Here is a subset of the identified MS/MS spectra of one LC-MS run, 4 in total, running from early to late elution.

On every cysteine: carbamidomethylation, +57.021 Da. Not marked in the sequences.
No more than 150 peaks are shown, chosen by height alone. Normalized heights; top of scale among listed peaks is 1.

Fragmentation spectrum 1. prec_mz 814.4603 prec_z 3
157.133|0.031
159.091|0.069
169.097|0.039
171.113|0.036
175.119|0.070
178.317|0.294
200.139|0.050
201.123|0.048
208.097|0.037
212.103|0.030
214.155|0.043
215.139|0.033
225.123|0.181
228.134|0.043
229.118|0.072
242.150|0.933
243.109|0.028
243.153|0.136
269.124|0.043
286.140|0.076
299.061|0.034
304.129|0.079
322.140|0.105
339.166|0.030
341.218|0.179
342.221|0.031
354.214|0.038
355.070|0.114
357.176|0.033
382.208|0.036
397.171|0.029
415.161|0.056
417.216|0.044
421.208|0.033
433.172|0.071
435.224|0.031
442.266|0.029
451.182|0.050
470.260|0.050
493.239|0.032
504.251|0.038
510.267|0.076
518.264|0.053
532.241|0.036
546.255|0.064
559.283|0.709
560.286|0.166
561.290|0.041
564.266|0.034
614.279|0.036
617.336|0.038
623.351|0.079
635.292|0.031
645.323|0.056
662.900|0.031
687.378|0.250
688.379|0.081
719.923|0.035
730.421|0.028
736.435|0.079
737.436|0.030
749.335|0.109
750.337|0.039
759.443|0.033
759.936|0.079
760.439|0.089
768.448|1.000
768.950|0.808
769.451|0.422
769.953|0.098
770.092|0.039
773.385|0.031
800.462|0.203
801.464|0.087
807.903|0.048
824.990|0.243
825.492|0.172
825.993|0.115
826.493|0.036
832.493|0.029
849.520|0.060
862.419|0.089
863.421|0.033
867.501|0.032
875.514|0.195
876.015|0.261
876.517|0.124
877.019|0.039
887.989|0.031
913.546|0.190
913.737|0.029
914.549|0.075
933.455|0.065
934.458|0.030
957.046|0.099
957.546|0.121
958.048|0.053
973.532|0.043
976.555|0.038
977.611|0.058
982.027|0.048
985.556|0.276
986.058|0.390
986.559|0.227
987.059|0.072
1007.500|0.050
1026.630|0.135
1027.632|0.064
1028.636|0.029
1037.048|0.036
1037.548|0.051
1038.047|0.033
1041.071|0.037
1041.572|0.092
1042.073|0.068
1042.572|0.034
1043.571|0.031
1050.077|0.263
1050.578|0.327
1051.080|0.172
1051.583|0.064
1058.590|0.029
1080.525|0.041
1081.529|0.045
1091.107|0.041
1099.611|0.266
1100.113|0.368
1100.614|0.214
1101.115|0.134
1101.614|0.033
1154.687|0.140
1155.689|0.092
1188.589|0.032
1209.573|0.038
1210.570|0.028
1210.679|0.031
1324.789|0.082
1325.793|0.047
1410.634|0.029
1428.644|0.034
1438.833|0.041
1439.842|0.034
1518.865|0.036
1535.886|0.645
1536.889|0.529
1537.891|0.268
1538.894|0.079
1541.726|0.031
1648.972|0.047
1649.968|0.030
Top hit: LQVEGYTLPNGLQLLLKPGTER isolated at M+2
Assignment confidence: confident
Share of listed intensity explained: 83%; Order taken from the database: L1-Q2, G11-L12, P18-E21
Fragment matches:
  175.119 y1
  559.283 y5
  687.378 y6
  800.462 y7
  913.546 y8
  1026.630 y9
  1154.687 y10
  1324.789 y12
  662.900 y12(2+)
  1438.833 y13
  719.923 y13(2+)
  1535.886 y14
  768.448 y14(2+)
  1648.972 y15
  824.990 y15(2+)
  875.514 y16(2+)
  957.046 y17(2+)
  985.556 y18(2+)
  1050.077 y19(2+)
  1099.611 y20(2+)
  242.150 b2
  341.218 b3
  470.260 b4
  1518.865 y14-17
  759.443 y14-18(2+)
  759.936 y14-17(2+)
  976.555 y18-18(2+)
  1041.071 y19-18(2+)
  1041.572 y19-17(2+)
  1091.107 y20-17(2+)
  225.123 b2-17
  773.385 b7-18
  214.155 a2
  442.266 a4
  171.113 GL internal
  200.139 QV-28 internal
  201.123 VE-28 internal
  212.103 PN internal
  215.139 TL internal
  228.134 QV internal
  229.118 VE internal
  269.124 PNG internal
  286.140 VEG internal
  304.129 GYT-18 internal
  322.140 GYT internal
  339.166 QVE-18 internal
  357.176 QVE internal
  382.208 LPNG internal
  435.224 GYTL internal
  451.182 EGYT internal
  510.267 PNGLQ internal
  623.351 PNGLQL internal
  243.153 b2 isotope
  342.221 b3 isotope
  560.286 y5 isotope
  561.290 y5 2nd isotope
  688.379 y6 isotope
  760.439 y14-17(2+) isotope
  768.950 y14(2+) isotope
  769.451 y14(2+) 2nd isotope
  769.953 y14(2+) 3rd isotope
  801.464 y7 isotope
  825.492 y15(2+) isotope
  825.993 y15(2+) 2nd isotope
  826.493 y15(2+) 3rd isotope
  876.015 y16(2+) isotope
  876.517 y16(2+) 2nd isotope
  877.019 y16(2+) 3rd isotope
  914.549 y8 isotope
  957.546 y17(2+) isotope
  958.048 y17(2+) 2nd isotope
  986.058 y18(2+) isotope
  986.559 y18(2+) 2nd isotope
  987.059 y18(2+) 3rd isotope
  1027.632 y9 isotope
  1028.636 y9 2nd isotope
  1042.073 y19-17(2+) isotope
  1042.572 y19-17(2+) 2nd isotope
  1050.578 y19(2+) isotope
  1051.080 y19(2+) 2nd isotope
  1051.583 y19(2+) 3rd isotope
  1100.113 y20(2+) isotope
  1100.614 y20(2+) 2nd isotope
  1101.115 y20(2+) 3rd isotope
  1155.689 y10 isotope
  1325.793 y12 isotope
  1439.842 y13 isotope
  1536.889 y14 isotope
  1537.891 y14 2nd isotope
  1538.894 y14 3rd isotope
  1649.968 y15 isotope

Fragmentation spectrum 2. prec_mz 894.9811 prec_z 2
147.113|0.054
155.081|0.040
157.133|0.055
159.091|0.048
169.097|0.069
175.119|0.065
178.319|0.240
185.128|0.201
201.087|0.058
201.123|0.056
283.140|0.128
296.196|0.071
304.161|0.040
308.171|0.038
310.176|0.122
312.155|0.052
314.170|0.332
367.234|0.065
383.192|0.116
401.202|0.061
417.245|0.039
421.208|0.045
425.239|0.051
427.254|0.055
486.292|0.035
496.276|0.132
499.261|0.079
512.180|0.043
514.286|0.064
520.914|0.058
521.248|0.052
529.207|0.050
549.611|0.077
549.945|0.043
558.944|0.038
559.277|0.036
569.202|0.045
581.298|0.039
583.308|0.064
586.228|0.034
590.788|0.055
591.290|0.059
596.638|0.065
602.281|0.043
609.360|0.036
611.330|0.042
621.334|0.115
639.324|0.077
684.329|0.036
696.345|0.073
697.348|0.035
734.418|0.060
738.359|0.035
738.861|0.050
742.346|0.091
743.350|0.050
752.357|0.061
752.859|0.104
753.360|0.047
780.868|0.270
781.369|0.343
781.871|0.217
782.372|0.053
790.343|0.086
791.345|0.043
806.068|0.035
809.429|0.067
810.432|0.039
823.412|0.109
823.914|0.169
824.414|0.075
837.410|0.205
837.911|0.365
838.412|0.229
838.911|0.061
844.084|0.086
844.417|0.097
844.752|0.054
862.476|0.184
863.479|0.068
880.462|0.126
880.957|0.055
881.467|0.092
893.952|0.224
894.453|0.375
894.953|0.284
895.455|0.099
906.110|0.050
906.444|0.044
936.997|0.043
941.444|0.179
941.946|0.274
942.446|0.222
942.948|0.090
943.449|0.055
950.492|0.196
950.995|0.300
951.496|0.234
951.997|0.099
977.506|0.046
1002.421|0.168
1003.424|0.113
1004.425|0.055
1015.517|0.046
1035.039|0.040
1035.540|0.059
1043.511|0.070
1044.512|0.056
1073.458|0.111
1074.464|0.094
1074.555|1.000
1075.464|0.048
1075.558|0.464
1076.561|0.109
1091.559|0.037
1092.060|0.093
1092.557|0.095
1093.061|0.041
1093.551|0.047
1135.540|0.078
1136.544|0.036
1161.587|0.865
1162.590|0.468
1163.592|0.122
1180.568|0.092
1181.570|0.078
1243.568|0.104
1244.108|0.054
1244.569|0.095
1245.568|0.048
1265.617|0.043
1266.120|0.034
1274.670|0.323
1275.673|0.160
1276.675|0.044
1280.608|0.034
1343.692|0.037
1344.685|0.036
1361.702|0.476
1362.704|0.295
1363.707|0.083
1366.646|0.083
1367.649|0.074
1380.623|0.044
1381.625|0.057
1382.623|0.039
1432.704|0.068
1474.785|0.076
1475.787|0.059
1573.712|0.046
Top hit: LAELSLSPDQLGFLER isolated at M+1
Assignment confidence: confident
Share of listed intensity explained: 37%; Order taken from the database: L1-A2, G12-F13
Fragment matches:
  175.119 y1
  304.161 y2
  417.245 y3
  621.334 y5
  734.418 y6
  862.476 y7
  977.506 y8
  1074.555 y9
  1161.587 y10
  581.298 y10(2+)
  1274.670 y11
  1361.702 y12
  1474.785 y13
  185.128 b2
  314.170 b3
  427.254 b4
  514.286 b5
  1343.692 y12-18
  496.276 b5-18
  609.360 b6-18
  157.133 a2
  486.292 a5
  401.202 AELS internal
  863.479 y7 isotope
  1075.558 y9 isotope
  1076.561 y9 2nd isotope
  1162.590 y10 isotope
  1163.592 y10 2nd isotope
  1275.673 y11 isotope
  1276.675 y11 2nd isotope
  1344.685 y12-18 isotope
  1362.704 y12 isotope
  1363.707 y12 2nd isotope
  1475.787 y13 isotope

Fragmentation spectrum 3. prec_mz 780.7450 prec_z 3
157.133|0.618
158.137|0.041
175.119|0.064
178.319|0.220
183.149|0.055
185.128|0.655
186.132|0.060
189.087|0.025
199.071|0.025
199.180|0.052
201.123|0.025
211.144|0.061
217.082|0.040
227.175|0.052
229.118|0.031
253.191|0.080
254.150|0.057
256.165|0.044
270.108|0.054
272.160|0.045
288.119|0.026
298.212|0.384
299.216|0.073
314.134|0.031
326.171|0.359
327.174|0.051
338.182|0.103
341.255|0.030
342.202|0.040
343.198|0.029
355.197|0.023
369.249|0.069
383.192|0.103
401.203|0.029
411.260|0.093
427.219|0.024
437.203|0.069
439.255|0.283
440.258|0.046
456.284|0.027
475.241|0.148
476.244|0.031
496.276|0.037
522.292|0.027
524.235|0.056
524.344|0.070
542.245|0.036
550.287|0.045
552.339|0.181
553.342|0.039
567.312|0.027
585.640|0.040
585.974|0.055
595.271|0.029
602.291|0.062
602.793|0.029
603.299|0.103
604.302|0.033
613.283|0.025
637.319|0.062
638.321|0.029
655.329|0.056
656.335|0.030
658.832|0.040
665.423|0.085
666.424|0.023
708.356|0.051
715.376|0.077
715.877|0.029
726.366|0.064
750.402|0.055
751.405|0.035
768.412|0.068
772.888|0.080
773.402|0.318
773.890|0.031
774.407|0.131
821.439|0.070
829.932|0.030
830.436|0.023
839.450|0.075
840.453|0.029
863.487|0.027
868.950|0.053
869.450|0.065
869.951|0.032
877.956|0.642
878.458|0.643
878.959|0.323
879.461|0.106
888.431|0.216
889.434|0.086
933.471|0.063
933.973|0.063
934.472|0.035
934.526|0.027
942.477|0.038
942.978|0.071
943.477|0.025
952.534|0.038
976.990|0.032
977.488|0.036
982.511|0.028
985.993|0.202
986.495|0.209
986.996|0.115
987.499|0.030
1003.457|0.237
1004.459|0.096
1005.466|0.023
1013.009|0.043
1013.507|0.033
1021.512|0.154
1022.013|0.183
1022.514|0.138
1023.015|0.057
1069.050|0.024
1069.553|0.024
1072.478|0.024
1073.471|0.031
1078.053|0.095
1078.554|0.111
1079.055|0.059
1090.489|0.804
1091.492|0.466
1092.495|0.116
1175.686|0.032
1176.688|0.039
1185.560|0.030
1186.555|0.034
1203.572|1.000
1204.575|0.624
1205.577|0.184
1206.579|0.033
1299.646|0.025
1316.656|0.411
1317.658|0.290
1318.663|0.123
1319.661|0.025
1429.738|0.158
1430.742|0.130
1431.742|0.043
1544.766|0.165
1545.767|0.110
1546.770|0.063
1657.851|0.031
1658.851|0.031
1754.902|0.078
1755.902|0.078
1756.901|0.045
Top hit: ALLASEPLDLILSDDGLQHYR isolated at M+1
Assignment confidence: confident
Share of listed intensity explained: 87%; Order taken from the database: A1-L2, G16-L17
Fragment matches:
  175.119 y1
  338.182 y2
  475.241 y3
  603.299 y4
  773.402 y6
  888.431 y7
  1003.457 y8
  1090.489 y9
  1203.572 y10
  602.291 y10(2+)
  1316.656 y11
  658.832 y11(2+)
  1429.738 y12
  715.376 y12(2+)
  1544.766 y13
  772.888 y13(2+)
  1657.851 y14
  1754.902 y15
  877.956 y15(2+)
  942.477 y16(2+)
  985.993 y17(2+)
  1021.512 y18(2+)
  1078.053 y19(2+)
  185.128 b2
  298.212 b3
  369.249 b4
  456.284 b5
  1072.478 y9-18
  1073.471 y9-17
  1185.560 y10-18
  1186.555 y10-17
  868.950 y15-18(2+)
  869.450 y15-17(2+)
  933.471 y16-18(2+)
  976.990 y17-18(2+)
  1069.050 y19-18(2+)
  567.312 b6-18
  157.133 a2
  341.255 a4
  183.149 PL-28 internal
  189.087 SE-28 internal
  199.071 SE-18 internal
  199.180 LL-28 internal
  201.123 LS internal
  211.144 PL internal
  217.082 SE internal
  227.175 LL internal
  229.118 LD internal
  254.150 LAS-18 internal
  270.108 ASE-18 internal
  272.160 LAS internal
  288.119 ASE internal
  314.134 SEP internal
  326.171 PLD internal
  342.202 LDL internal
  401.203 LASE internal
  427.219 SEPL internal
  439.255 PLDL internal
  552.339 PLDLI internal
  665.423 PLDLIL internal
  158.137 a2 isotope
  186.132 b2 isotope
  299.216 b3 isotope
  327.174 PLD internal isotope
  440.258 PLDL internal isotope
  476.244 y3 isotope
  553.342 PLDLI internal isotope
  602.793 y10(2+) isotope
  604.302 y4 isotope
  666.424 PLDLIL internal isotope
  715.877 y12(2+) isotope
  774.407 y6 isotope
  869.951 y15-17(2+) isotope
  878.458 y15(2+) isotope
  878.959 y15(2+) 2nd isotope
  879.461 y15(2+) 3rd isotope
  889.434 y7 isotope
  933.973 y16-18(2+) isotope
  934.472 y16-18(2+) 2nd isotope
  942.978 y16(2+) isotope
  943.477 y16(2+) 2nd isotope
  977.488 y17-18(2+) isotope
  986.495 y17(2+) isotope
  986.996 y17(2+) 2nd isotope
  987.499 y17(2+) 3rd isotope
  1004.459 y8 isotope
  1005.466 y8 2nd isotope
  1022.013 y18(2+) isotope
  1022.514 y18(2+) 2nd isotope
  1023.015 y18(2+) 3rd isotope
  1069.553 y19-18(2+) isotope
  1078.554 y19(2+) isotope
  1079.055 y19(2+) 2nd isotope
  1091.492 y9 isotope
  1092.495 y9 2nd isotope
  1204.575 y10 isotope
  1205.577 y10 2nd isotope
  1206.579 y10 3rd isotope
  1317.658 y11 isotope
  1318.663 y11 2nd isotope
  1319.661 y11 3rd isotope
  1430.742 y12 isotope
  1431.742 y12 2nd isotope
  1545.767 y13 isotope
  1546.770 y13 2nd isotope
  1658.851 y14 isotope
  1755.902 y15 isotope
  1756.901 y15 2nd isotope

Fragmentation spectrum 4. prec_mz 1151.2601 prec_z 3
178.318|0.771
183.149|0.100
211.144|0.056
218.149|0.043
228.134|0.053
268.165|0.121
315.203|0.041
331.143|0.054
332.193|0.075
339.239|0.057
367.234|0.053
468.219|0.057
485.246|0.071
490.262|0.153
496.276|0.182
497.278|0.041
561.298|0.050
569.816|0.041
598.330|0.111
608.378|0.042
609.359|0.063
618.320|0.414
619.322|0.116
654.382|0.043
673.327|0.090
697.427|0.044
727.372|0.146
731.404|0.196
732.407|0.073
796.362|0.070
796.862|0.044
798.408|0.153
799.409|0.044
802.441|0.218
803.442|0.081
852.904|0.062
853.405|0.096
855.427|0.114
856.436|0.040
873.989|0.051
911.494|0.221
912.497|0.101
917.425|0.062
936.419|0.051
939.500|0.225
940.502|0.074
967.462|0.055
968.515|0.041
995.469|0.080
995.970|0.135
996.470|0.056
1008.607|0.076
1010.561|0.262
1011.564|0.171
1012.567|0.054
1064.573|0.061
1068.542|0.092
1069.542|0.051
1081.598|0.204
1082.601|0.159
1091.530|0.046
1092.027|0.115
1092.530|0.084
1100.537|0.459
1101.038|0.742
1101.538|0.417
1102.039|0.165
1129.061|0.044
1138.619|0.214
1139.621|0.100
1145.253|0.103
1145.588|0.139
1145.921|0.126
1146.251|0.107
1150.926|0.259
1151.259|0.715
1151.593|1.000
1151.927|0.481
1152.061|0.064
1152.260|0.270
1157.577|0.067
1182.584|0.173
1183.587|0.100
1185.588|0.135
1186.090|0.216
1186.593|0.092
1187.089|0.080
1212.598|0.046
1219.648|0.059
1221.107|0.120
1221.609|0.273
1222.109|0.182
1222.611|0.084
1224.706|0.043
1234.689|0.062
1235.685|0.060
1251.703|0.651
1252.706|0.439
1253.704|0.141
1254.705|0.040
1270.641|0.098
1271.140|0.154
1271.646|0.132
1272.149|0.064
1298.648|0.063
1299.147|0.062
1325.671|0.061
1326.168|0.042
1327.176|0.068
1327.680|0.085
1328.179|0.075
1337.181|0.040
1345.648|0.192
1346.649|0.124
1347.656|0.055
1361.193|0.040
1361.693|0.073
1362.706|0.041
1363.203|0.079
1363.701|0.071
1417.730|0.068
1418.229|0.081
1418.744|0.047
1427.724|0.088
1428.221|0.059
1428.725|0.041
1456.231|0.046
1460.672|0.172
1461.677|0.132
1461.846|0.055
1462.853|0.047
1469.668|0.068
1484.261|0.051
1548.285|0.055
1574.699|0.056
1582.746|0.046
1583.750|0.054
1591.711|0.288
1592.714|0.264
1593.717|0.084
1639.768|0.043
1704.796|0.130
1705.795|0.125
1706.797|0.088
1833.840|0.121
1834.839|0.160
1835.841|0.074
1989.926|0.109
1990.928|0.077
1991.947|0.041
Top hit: GKGNGALEALVAGLPIGVEIMDYNEHAIGAGTNAK isolated at M+1
Assignment confidence: confident
Share of listed intensity explained: 83%; Order taken from the database: G1-A6, P15-I16, G17-V18, G31-T32, A34-K35
Fragment matches:
  218.149 y2
  332.193 y3
  490.262 y5
  561.298 y6
  618.320 y7
  731.404 y8
  802.441 y9
  939.500 y10
  1068.542 y11
  1182.584 y12
  1345.648 y13
  673.327 y13(2+)
  1460.672 y14
  1591.711 y15
  796.362 y15(2+)
  1704.796 y16
  852.904 y16(2+)
  1833.840 y17
  917.425 y17(2+)
  1989.926 y19
  995.469 y19(2+)
  1100.537 y21(2+)
  1185.588 y23(2+)
  1221.107 y24(2+)
  1270.641 y25(2+)
  1327.176 y26(2+)
  485.246 b6
  598.330 b7
  727.372 b8
  798.408 b9
  911.494 b10
  1010.561 b11
  1081.598 b12
  1138.619 b13
  569.816 b13(2+)
  1251.703 b14
  1461.846 b16
  873.989 b19(2+)
  1574.699 y15-17
  1091.530 y21-18(2+)
  1092.027 y21-17(2+)
  1212.598 y24-17(2+)
  468.219 b6-17
  1064.573 b12-17
  1145.253 prec-17(3+)
  1150.926 prec(3+)
  183.149 LP-28 internal
  211.144 LP internal
  228.134 VAG internal
  268.165 GLP internal
  367.234 PIGV internal
  496.276 PIGVE internal
  609.359 PIGVEI internal
  497.278 PIGVE internal isotope
  619.322 y7 isotope
  732.407 y8 isotope
  796.862 y15(2+) isotope
  799.409 b9 isotope
  803.442 y9 isotope
  853.405 y16(2+) isotope
  912.497 b10 isotope
  940.502 y10 isotope
  995.970 y19(2+) isotope
  996.470 y19(2+) 2nd isotope
  1011.564 b11 isotope
  1012.567 b11 2nd isotope
  1069.542 y11 isotope
  1082.601 b12 isotope
  1092.530 y21-17(2+) isotope
  1101.038 y21(2+) isotope
  1101.538 y21(2+) 2nd isotope
  1102.039 y21(2+) 3rd isotope
  1139.621 b13 isotope
  1145.588 prec-17(3+) isotope
  1145.921 prec-17(3+) 2nd isotope
  1146.251 prec-17(3+) 3rd isotope
  1151.259 prec(3+) isotope
  1151.593 prec(3+) 2nd isotope
  1151.927 prec(3+) 3rd isotope
  1183.587 y12 isotope
  1186.090 y23(2+) isotope
  1186.593 y23(2+) 2nd isotope
  1187.089 y23(2+) 3rd isotope
  1221.609 y24(2+) isotope
  1222.109 y24(2+) 2nd isotope
  1222.611 y24(2+) 3rd isotope
  1252.706 b14 isotope
  1253.704 b14 2nd isotope
  1254.705 b14 3rd isotope
  1271.140 y25(2+) isotope
  1271.646 y25(2+) 2nd isotope
  1272.149 y25(2+) 3rd isotope
  1327.680 y26(2+) isotope
  1328.179 y26(2+) 2nd isotope
  1346.649 y13 isotope
  1347.656 y13 2nd isotope
  1461.677 y14 isotope
  1462.853 b16 isotope
  1592.714 y15 isotope
  1593.717 y15 2nd isotope
  1705.795 y16 isotope
  1706.797 y16 2nd isotope
  1834.839 y17 isotope
  1835.841 y17 2nd isotope
  1990.928 y19 isotope
  1991.947 y19 2nd isotope

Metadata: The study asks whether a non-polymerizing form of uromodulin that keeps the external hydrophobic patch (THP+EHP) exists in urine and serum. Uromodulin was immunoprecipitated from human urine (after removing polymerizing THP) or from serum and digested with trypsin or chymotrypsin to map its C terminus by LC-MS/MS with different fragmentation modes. Sample details: organism: Homo sapiens; method: Orbitrap Fusion Lumos, trypsin digest, EThcD. Digestion of the proteins employed trypsin. Fragmented using HCD.